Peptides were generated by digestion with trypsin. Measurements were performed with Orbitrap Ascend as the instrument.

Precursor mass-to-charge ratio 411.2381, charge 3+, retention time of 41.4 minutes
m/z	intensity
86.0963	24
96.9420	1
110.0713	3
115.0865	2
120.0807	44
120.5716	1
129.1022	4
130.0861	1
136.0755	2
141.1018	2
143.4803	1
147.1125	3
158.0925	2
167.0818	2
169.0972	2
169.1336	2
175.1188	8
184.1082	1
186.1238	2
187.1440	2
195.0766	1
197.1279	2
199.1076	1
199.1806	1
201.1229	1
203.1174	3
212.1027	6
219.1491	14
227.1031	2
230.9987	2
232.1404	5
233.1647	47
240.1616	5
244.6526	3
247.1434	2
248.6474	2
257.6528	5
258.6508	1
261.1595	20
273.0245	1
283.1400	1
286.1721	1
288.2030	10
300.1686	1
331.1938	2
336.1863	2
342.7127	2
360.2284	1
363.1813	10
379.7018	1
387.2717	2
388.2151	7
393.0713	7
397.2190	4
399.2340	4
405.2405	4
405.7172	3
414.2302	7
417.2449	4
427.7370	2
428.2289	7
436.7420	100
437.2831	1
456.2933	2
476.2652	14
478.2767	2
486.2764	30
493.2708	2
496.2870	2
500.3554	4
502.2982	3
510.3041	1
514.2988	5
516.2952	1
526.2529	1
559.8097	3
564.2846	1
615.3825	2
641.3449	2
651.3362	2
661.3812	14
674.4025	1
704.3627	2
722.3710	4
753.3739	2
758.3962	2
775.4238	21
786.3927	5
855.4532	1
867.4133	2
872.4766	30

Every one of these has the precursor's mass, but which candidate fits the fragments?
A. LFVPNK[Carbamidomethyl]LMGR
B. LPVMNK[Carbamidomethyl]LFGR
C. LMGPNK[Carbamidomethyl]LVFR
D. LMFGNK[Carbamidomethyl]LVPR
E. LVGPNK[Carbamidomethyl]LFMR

Option A, LFVPNK[Carbamidomethyl]LMGR. Matched b and y ion counts: 14 for A, 3 for B, 4 for C, 3 for D and 2 for E.

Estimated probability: 90%
Marked peaks: 86.10 Imm-L/I | 120.08 Imm-F | 158.09 y1-NH3 | 169.13 int(VP-CO) | 175.12 y1 | 184.11 int(PN-CO) | 197.13 int(VP) | 212.10 int(PN) | 219.15 int(FV-CO) | 232.14 y2 | 233.16 a2 | 247.14 int(FV) | 261.16 b2 | 300.17 int(NK[Carbamidomethyl]) | 331.19 y5++ | 360.23 b3 | 363.18 y3 | 379.70 y6-NH3++ | 388.22 y6++ | 397.22 int(PNK[Carbamidomethyl]) | 428.23 y7-NH3++ | 436.74 y7++ | 476.27 y4 | 486.28 y8++ | 496.29 int(VPNK[Carbamidomethyl]) | 510.30 int(PNK[Carbamidomethyl]L) | 559.81 y9++ | 641.34 int(PNK[Carbamidomethyl]LM) | 661.38 y5 | 758.40 y6-NH3 | 775.42 y6 | 855.45 y7-NH3 | 872.48 y7